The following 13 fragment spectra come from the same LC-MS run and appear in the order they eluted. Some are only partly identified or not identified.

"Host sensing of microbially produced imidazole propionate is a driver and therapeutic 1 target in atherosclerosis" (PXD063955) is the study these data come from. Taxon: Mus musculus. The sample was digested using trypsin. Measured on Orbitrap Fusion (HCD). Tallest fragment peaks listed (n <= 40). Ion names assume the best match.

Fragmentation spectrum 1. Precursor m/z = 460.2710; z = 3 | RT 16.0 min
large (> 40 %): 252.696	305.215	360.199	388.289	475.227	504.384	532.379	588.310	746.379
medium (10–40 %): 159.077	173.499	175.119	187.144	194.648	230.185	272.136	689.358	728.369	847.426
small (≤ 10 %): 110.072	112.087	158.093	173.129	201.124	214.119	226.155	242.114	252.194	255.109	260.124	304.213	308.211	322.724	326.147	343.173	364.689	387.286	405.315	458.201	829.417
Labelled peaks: 475.227 y(4), 305.215 tag ion, 360.199 y(3), 532.379 b(2), 746.379 y(7), 588.310 y(5), 504.384 a(2), 175.119 y(1), 847.426 y(8), 689.358 y(6), 159.077 int(TG), 728.369 y(7)-H2O, 272.136 y(2)-NH3, 242.114 int(TGT-H2O), 364.689 y(7)-H2O^2, 260.124 int(TGT), 829.417 y(8)-H2O, 343.173 y(3)-NH3, 158.093 y(1)-NH3, 458.201 y(4)-NH3, 405.315 a(1), 308.211 b(3)-H2O^2, 201.124 int(VT), 112.087 immonium R-NH3, 173.129 int(VT-CO)
Possible peptides:
  K(tmtpro)VTGTLDANR	0.60
  (tmtpro)-KVTGTLDANR	0.35
The fragments leave the site open.
Measured neutral mass: 1377.791 Da

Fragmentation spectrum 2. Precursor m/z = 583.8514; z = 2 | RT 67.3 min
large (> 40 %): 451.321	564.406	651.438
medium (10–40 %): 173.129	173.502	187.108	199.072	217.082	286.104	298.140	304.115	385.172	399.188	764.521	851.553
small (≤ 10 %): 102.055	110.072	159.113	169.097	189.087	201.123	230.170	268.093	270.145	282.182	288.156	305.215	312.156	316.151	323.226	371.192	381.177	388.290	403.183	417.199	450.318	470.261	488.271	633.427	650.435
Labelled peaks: 651.438 y(3), 451.321 y(1), 564.406 y(2), 286.104 int(SES-H2O), 764.521 y(4), 217.082 int(SE), 851.553 y(5), 187.108 b(2), 304.115 int(SES), 298.140 b(3)-H2O, 199.072 int(SE-H2O), 385.172 b(4)-H2O, 173.129 int(SL-CO), 169.097 b(2)-H2O, 201.123 int(SL), 102.055 immonium E, 159.113 a(2), 403.183 b(4), 417.199 int(SESL), 633.427 y(3)-H2O, 305.215 tag ion, 189.087 int(SE-CO), 288.156 a(3), 316.151 b(3)
Possible peptides:
  VSESLSLK(tmtpro)	0.99
Error: +0.3 ppm
Measured neutral mass: 1165.688 Da
Stretches of unproven order: V1-S2

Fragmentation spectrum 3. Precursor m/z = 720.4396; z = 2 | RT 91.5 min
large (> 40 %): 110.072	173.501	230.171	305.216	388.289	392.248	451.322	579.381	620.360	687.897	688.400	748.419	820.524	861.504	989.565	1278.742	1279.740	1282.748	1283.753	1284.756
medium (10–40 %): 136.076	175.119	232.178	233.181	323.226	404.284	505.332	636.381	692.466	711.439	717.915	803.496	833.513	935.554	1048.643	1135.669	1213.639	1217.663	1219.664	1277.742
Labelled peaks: 620.360 b(3), 451.322 y(1), 748.419 b(4), 989.565 b(6), 305.216 tag ion, 392.248 b(1), 820.524 y(4), 692.466 y(3), 803.496 y(4)-NH3, 505.332 b(2), 935.554 y(5), 711.439 parent-H2O^2, 1048.643 y(6)
Possible peptides:
  (tmtpro)-SIDQQIK(tmtpro)	0.55
  (tmtpro)-VTDAGLAGK(tmtpro)	0.10
  something else	0.35
Measured neutral mass: 1438.865 Da

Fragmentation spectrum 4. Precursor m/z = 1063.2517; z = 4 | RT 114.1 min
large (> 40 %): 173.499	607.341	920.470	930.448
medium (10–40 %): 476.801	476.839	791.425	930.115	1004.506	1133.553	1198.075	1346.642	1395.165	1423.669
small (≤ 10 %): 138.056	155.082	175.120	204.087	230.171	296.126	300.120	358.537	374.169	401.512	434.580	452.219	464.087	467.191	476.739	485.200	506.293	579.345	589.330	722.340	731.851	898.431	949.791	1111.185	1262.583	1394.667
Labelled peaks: 930.448 y(23)^3, 920.470 b(6), 607.341 b(3), 1395.165 y(23)^2, 1004.506 y(16)^2, 1346.642 y(22)^2, 1133.553 y(18)^2, 1198.075 y(19)^2, 1423.669 y(24)^2, 791.425 b(5), 155.082 int(GP), 1262.583 y(20)^2, 485.200 int(PDSGQ), 579.345 a(3), 175.120 y(1), 300.120 int(PDS), 506.293 b(2), 589.330 b(3)-H2O
Possible peptides:
  (tmtpro)-NSTPSEPDSGQGPPAEEEEGEEEAAK(tmtpro)EEAEAQ(deam)GVR	0.70
  something else	0.30
Measured neutral mass: 4248.978 Da

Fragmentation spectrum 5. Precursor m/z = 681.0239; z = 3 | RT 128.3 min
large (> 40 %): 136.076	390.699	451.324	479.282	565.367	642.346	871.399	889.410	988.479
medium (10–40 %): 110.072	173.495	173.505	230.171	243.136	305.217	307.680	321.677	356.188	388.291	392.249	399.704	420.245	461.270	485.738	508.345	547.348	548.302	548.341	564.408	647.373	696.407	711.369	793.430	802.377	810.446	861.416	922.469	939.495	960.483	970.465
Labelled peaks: 451.324 y(1), 871.399 b(5)-H2O, 565.367 y(2), 988.479 b(6), 889.410 b(5), 136.076 immonium Y, 479.282 b(2), 642.346 b(3), 305.217 tag ion, 810.446 y(4), 802.377 b(4), 696.407 y(3), 970.465 b(6)-H2O, 960.483 a(6), 939.495 y(5), 922.469 y(5)-NH3, 392.249 b(1), 243.136 int(IE), 861.416 a(5), 461.270 b(2)-H2O, 548.341 y(2)-NH3, 793.430 y(4)-NH3
Possible peptides:
  (tmtpro)-SSYC(cam)SVIENMNK(tmtpro) with an M+1 precursor	0.90
Measured neutral mass: 2040.050 Da (M+1 peak)
Stretches of unproven order: none

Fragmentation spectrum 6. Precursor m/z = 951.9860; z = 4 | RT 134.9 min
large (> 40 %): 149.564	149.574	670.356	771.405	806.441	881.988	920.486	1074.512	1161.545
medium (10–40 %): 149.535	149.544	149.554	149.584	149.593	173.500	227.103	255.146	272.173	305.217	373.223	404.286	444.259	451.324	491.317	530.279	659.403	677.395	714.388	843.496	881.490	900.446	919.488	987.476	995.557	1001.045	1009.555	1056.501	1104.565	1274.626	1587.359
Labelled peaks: 920.486 b(5), 670.356 y(6), 1161.545 y(11), 881.988 b(10)^2, 771.405 y(7), 806.441 b(4), 1074.512 y(10), 404.286 b(1), 987.476 y(9), 677.395 b(3), 900.446 y(8), 1009.555 b(13)^2, 444.259 y(4), 1274.626 y(12), 659.403 int(PEK(tmtpro)), 272.173 y(2), 843.496 int(PSPEK(tmtpro)), 255.146 y(2)-NH3, 491.317 b(2), 305.217 tag ion, 373.223 y(3), 1104.565 b(7), 227.103 int(PE), 1056.501 y(10)-H2O, 1001.045 b(13)-NH3^2
Possible peptides:
  (tmtpro)-VSWENPSPEK(tmtpro)PSAPESAQLSSSETPEATPR with an M+1 precursor	0.98
Measured neutral mass: 3803.915 Da (M+1 peak)
Stretches of unproven order: P6-S7, P8-K10, P11-A13, P14-Q18, P25-E26, P29-R30

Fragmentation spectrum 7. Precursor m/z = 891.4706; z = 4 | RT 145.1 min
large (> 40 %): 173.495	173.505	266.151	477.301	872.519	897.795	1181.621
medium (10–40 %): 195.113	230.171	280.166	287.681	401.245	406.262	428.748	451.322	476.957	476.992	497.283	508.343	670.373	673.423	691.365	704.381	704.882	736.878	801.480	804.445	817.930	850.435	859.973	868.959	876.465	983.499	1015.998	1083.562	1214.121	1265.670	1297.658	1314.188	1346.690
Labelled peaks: 477.301 b(2), 872.519 b(6), 266.151 int(APP), 673.423 b(4), 801.480 b(5), 406.262 b(1), 497.283 y(5)
Possible peptides:
  (tmtpro)-TAPVQAPPAPVTVTETPEPAM(ox)PSGVYRPPGAR with an M+1 precursor	0.25
  something else	0.75
Measured neutral mass: 3561.853 Da (M+1 peak)

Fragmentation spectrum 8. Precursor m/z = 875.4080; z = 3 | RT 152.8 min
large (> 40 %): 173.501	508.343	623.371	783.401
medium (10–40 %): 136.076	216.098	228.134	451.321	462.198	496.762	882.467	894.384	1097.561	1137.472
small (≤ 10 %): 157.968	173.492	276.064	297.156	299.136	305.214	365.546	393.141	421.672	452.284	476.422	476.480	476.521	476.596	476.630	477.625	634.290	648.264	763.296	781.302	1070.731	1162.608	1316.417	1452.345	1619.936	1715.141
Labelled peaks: 783.401 y(4), 508.343 y(2), 623.371 y(3), 882.467 y(5), 136.076 immonium Y, 216.098 b(3), 451.321 y(1), 1097.561 y(7), 1137.472 b(12), 894.384 b(9), 462.198 b(5)-H2O, 228.134 int(NL), 496.762 y(6)-H2O^2, 781.302 b(8), 648.264 b(7)-H2O, 276.064 int(C(cam)D), 393.141 int(DYN), 763.296 b(8)-H2O, 299.136 b(4)-H2O, 305.214 tag ion
Possible peptides:
  TGGTYGEDLGADYNLSQVC(cam)DGK(tmtpro)	0.90
Error: -0.4 ppm
Measured neutral mass: 2623.202 Da
Stretches of unproven order: T1-G3, T4-D8, G10-D12, Y13-L15, S16-Q17

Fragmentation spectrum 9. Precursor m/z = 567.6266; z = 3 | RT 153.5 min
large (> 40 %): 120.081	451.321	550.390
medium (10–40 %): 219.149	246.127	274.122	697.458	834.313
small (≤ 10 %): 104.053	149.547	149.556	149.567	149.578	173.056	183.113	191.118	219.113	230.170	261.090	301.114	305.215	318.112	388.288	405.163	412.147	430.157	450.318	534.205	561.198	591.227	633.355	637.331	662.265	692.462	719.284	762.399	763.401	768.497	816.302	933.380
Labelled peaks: 451.321 y(1), 120.081 immonium F, 550.390 y(2), 834.313 b(8), 697.458 y(3), 246.127 a(2), 274.122 b(2), 405.163 b(3), 662.265 b(6), 768.497 y(4), 534.205 b(4), 305.215 tag ion, 191.118 int(AF-CO), 591.227 b(5), 318.112 int(MEG), 261.090 int(ME), 104.053 immonium M, 301.114 int(GAGD), 933.380 b(9), 219.113 int(AF), 816.302 b(8)-H2O, 719.284 b(7), 173.056 int(GD)
Possible peptides:
  C(cam)LMEGAGDVAFVK(tmtpro)	0.99
Error: -1.1 ppm
Measured neutral mass: 1699.858 Da
Stretches of unproven order: C1-L2

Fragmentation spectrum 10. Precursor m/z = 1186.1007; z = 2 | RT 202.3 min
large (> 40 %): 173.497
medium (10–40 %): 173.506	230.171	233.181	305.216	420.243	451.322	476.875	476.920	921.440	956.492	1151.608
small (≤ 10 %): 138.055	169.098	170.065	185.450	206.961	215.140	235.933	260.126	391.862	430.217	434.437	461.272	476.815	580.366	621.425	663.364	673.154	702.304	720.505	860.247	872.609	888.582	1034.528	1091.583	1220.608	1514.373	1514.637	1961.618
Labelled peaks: 420.243 b(1), 451.322 y(1), 1151.608 y(7), 921.440 b(5), 305.216 tag ion, 1034.528 b(6), 1220.608 b(7), 580.366 y(2)
Possible peptides:
  (tmtpro)-N(deam)NINC(cam)LWPVSC(cam)QEK(tmtpro)	0.80
  something else	0.20
Measured neutral mass: 2370.187 Da

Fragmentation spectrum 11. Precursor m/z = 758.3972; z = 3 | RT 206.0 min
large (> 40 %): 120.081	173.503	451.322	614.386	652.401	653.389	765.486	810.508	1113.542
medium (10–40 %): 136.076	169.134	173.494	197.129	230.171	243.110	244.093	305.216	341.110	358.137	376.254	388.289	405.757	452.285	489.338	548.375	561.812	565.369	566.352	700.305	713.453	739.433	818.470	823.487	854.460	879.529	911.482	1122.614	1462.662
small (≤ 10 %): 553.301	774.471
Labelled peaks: 614.386 y(2), 451.322 y(1), 652.401 b(3), 120.081 immonium F, 810.508 y(4), 1113.542 b(8), 452.285 b(1), 169.134 int(PV-CO), 565.369 b(2), 136.076 immonium Y, 197.129 int(PV), 305.216 tag ion, 854.460 b(5), 739.433 b(4), 713.453 y(3), 911.482 b(6), 405.757 y(4)^2, 1462.662 b(11)
Possible peptides:
  (tmtpro)-FISSN(deam)GSDFSDPVYK(tmtpro) with an M+1 precursor	0.90
Measured neutral mass: 2272.170 Da (M+1 peak)
Stretches of unproven order: S7-D8, F9-D11

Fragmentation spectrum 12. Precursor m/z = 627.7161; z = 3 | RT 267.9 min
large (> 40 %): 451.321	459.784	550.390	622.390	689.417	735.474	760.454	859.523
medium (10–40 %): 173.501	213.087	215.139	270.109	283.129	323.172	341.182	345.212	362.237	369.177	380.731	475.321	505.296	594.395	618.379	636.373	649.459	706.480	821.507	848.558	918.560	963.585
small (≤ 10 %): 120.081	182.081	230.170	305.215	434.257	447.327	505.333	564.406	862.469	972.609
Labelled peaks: 760.454 y(11)^2, 622.390 b(3), 451.321 y(1), 550.390 y(2), 735.474 b(4), 459.784 y(6)^2, 963.585 b(6), 475.321 b(2), 821.507 y(5), 706.480 y(4), 270.109 int(PN(deam)G), 918.560 y(6), 848.558 b(5), 369.177 int(PN(deam)GV), 594.395 a(3), 362.237 b(1), 213.087 int(DP), 649.459 y(3), 305.215 tag ion, 120.081 immonium F, 447.327 a(2)
Possible peptides:
  (tmtpro)-GLFIIDPN(deam)GVVK(tmtpro)	0.99
Error: -0.2 ppm
Measured neutral mass: 1880.126 Da
Stretches of unproven order: none

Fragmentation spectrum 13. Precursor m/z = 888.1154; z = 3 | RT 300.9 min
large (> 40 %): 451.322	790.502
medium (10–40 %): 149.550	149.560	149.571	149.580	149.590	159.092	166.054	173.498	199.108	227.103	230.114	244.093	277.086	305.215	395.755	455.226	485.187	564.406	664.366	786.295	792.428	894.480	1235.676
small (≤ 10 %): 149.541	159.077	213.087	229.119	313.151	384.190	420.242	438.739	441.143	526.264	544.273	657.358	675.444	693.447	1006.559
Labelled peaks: 790.502 y(4), 451.322 y(1), 564.406 y(2), 227.103 int(PE), 395.755 y(4)^2, 159.092 immonium W, 786.295 int(PEEEWD), 485.187 int(PEEE), 199.108 int(PE-CO), 455.226 b(6)-H2O, 230.114 b(3), 305.215 tag ion, 384.190 b(5)-H2O, 544.273 b(7), 159.077 b(2), 213.087 int(DP), 693.447 y(3), 657.358 b(8), 675.444 y(3)-H2O, 229.119 int(LD), 526.264 b(7)-H2O
Possible peptides:
  SAAATAALDPEEEWDAMLPELK(tmtpro)	0.90
Error: +2.8 ppm
Measured neutral mass: 2661.324 Da
Stretches of unproven order: S1-A2, A4-A7, D9-L18